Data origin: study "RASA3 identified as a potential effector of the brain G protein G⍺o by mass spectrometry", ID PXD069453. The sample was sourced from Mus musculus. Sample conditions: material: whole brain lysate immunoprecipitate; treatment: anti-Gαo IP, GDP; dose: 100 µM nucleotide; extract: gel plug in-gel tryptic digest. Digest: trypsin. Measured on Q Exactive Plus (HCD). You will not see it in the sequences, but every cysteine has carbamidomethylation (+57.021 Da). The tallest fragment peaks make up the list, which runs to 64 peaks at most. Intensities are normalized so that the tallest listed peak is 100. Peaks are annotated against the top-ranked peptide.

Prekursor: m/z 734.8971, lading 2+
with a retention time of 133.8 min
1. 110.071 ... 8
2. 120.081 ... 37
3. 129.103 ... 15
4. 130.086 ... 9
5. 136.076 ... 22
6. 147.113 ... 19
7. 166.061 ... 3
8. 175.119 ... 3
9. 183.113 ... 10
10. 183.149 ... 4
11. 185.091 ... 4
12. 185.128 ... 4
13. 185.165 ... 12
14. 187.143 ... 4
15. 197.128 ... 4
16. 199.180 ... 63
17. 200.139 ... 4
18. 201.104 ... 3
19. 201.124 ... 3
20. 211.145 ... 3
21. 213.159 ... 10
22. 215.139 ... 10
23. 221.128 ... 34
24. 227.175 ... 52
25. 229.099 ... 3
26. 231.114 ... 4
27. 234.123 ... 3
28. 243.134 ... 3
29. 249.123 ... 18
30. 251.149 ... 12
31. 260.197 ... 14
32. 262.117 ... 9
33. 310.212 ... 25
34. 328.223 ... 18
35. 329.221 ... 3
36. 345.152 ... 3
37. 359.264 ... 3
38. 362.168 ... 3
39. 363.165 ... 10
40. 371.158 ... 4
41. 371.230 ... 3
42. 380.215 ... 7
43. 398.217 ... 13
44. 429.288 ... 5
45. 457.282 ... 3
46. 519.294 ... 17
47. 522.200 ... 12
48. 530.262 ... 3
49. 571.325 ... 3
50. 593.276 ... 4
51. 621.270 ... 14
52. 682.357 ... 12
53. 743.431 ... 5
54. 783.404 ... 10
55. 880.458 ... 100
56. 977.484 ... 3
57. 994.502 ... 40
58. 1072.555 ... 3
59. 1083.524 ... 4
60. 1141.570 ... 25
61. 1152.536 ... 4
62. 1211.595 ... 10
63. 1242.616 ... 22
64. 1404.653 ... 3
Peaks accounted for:
880.458	y7+
199.180	a2+
227.175	b2+
994.502	y8+
120.081	imm. F
221.128	int(TF-CO)
1141.570	y9+
310.212	b3-H2O+
1242.616	y10+
136.076	imm. Y
147.113	y1+
249.123	int(TF)
328.223	b3+
519.294	y4+
129.103	y1-H2O+
621.270	int(PTYCV)
260.197	y2+
185.165	int(VL-CO)
522.200	int(PTYC)
682.357	y5+
213.159	int(VL)
783.404	y6+
363.165	int(TFN)
215.139	int(LT)
262.117	int(FN)
130.086	y1-NH3+
197.128	int(LT-H2O)
231.114	int(TF-H2O)
187.143	int(LT-CO)
457.282	b4-H2O+
359.264	y3+
571.325	b5-H2O+
362.168	int(PTY)
234.123	int(FN-CO)
Possible identities:
- LLTFNPTYCVLK	0.99
PTMs: only the fixed ones
Theoretical neutral mass: 1467.7796 Da
Precursor mass error: +0.1 ppm
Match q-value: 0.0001
From protein: Ubiquitin conjugation factor E4 A (Ube4a, E9Q735)
Residues: 457-468
Measured neutral mass: 1467.780 Da